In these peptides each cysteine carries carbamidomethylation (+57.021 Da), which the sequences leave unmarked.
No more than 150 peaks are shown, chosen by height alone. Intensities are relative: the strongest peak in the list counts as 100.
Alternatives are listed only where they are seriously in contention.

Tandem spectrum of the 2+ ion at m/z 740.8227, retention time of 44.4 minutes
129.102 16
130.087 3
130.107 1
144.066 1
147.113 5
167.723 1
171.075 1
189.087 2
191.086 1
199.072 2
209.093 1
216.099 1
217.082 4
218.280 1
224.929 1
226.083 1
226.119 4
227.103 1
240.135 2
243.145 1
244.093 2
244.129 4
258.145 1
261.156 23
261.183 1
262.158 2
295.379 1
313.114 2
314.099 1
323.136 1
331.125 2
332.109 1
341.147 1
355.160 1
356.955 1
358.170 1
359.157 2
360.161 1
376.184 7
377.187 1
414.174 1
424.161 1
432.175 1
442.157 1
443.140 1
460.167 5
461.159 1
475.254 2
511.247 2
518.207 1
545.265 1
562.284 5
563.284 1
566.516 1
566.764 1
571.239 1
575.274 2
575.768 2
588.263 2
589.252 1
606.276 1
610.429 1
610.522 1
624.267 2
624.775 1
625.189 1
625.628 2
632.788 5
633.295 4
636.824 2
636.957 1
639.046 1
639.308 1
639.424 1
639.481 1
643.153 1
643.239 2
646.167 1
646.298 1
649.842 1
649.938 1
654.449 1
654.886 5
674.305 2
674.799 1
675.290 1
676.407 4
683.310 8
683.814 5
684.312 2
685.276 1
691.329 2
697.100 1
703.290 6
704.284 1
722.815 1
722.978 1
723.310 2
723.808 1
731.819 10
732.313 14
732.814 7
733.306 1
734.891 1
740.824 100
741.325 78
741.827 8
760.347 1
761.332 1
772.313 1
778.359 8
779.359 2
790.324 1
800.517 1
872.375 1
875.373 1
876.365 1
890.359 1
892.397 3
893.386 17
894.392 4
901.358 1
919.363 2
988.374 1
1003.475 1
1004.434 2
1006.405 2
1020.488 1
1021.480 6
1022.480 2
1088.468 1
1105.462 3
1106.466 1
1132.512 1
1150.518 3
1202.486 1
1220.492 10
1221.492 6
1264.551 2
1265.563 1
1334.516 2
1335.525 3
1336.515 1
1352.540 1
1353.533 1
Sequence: DTNEKN(deam)SESVDNK
Estimated probability: 99%
Formula: C57H93N17O29
Monoisotopic mass: 1479.6325 Da
Precursor mass error: -1.1 ppm
Explained intensity: 84%
Bonds covered: 12 of 12
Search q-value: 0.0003
Protein match: 5'-3' exoribonuclease 1 (XRN1, P22147)
Taxon: Saccharomyces cerevisiae
Measured neutral mass: 1479.631 Da
Stretches of unproven order: none
Fragment ions: 740.824 (parent^2+), 741.325 (parent^2+ isotope), 261.156 (y2), 893.386 (y8), 129.102 (y1-H2O), 732.313 (parent-NH3^2+), 1220.492 (b11), 731.819 (parent-H2O^2+), 683.310 (y12^2+), 778.359 (y7), 741.827 (parent^2+ 2nd isotope), 732.814 (parent-NH3^2+ isotope), 376.184 (y3), 1021.480 (y9), 1221.492 (b11 isotope), 703.290 (b6), 632.788 (y11^2+), 683.814 (y12^2+ isotope), 147.113 (y1), 562.284 (y5), 460.167 (b4), 633.295 (y11^2+ isotope), 894.392 (y8 isotope), 217.082 (b2), 244.129 (y2-NH3), 1105.462 (b10), 1150.518 (y10), 130.087 (y1-NH3), 779.359 (y7 isotope), 331.125 (b3), 359.157 (y3-NH3), 189.087 (a2), 919.363 (b8), 475.254 (y4), 588.263 (b5), 199.072 (b2-H2O), 1022.480 (y9 isotope), 313.114 (b3-H2O), 691.329 (y6), 511.247 (y9^2+), 1006.405 (b9), 684.312 (y12^2+ 2nd isotope), 624.267 (y11-NH3^2+), 240.135 (internal-EK-H2O), 262.158 (y2 isotope), 244.093 (internal-NE), 575.768 (y10^2+), 674.305 (y6-NH3), 216.099 (internal-TN), 443.140 (b4-NH3), 1106.466 (b10 isotope), 772.313 (b7-H2O), 563.284 (y5 isotope), 571.239 (b5-NH3), 1202.486 (b11-H2O), 566.764 (y10-H2O^2+), 432.175 (a4), 790.324 (b7), 901.358 (b8-H2O), 875.373 (y8-H2O), 258.145 (internal-EK), 377.187 (y3 isotope), 1003.475 (y9-H2O), 761.332 (y7-NH3), 243.145 (y2-H2O), 685.276 (b6-H2O), 1132.512 (y10-H2O), 442.157 (b4-H2O), 760.347 (y7-H2O), 876.365 (y8-NH3), 226.083 (internal-NE-H2O), 360.161 (y3-NH3 isotope), 675.290 (a6), 332.109 (internal-N(deam)SE), 130.107 (y1-H2O isotope), 314.099 (b3-NH3), 358.170 (y3-H2O)

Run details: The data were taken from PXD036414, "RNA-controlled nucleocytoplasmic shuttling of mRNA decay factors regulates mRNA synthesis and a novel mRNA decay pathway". The sample comes from Saccharomyces cerevisiae. Protein cleavage by trypsin. Instrument used: Q Exactive. Fragmentation used: HCD.